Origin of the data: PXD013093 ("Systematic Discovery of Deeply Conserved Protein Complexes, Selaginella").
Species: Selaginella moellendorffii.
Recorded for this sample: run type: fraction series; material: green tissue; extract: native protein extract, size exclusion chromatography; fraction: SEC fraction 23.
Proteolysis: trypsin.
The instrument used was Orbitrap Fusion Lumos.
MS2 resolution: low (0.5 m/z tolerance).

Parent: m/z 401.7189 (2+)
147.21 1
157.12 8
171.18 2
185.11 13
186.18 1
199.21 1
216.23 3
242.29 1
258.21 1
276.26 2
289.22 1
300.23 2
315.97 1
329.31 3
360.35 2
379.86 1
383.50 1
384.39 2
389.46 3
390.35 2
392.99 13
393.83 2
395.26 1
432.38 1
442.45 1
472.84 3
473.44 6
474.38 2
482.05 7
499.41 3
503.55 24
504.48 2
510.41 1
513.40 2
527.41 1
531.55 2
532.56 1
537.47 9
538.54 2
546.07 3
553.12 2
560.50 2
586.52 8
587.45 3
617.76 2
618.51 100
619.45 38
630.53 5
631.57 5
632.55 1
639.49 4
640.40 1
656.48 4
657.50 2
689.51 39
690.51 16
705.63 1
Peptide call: LADNLEK, probability 99%
Bond coverage: 5 of 6 | Residues whose order the peaks leave open: L5-E6
Peak assignments: 185.11 [b2] | 389.46 [y3] | 392.99 [prec-H2O^2+] | 499.41 [a5] | 503.55 [y4] | 504.48 [y4 isotope] | 618.51 [y5] | 619.45 [y5 isotope] | 639.49 [b6-NH3] | 640.40 [b6-NH3 isotope] | 656.48 [b6] | 657.50 [b6 isotope] | 689.51 [y6] | 690.51 [y6 isotope]